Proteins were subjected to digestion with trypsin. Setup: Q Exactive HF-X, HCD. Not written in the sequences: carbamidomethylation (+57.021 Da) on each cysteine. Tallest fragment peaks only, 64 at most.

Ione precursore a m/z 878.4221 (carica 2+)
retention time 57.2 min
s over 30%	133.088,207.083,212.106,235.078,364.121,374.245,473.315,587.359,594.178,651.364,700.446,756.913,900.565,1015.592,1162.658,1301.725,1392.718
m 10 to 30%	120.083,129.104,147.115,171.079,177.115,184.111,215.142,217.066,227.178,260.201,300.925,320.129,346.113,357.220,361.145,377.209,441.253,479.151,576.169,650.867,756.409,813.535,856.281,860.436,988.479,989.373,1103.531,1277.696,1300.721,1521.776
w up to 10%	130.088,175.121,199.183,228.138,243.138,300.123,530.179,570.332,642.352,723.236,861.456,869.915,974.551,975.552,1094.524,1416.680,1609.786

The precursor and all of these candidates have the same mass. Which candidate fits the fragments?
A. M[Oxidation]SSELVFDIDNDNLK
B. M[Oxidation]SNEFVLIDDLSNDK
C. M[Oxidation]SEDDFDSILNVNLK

C, peptide M[Oxidation]SEDDFDSILNVNLK. How many b and y ions match? 4 for A, 2 for B and 17 for C.

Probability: 0.99
Marked peaks: b2 235.078, y6 700.446, y3 374.245, y5 587.359, y9 1015.592, y8 900.565, b3 364.121, y4 473.315, y10 1162.658, y12 1392.718, a2 207.083, b5 594.178, y1 147.115, y7 813.535, b4 479.151, y11 1277.696, y2 260.201, y13 1521.776, y1-H2O 129.104, int IL 227.178, b2-H2O 217.066, b2-CH4SO 171.079, imm(F) 120.083, b5-H2O 576.169, y3-NH3 357.220, int LNVN 441.253, b7 856.281, b3-H2O 346.113, b5-CH4SO 530.179, b6-H2O 723.236, y1-NH3 130.088, precursor-NH3++ 869.915, b3-CH4SO 300.123, int IL-CO 199.183, int LN 228.138, y5-NH3 570.332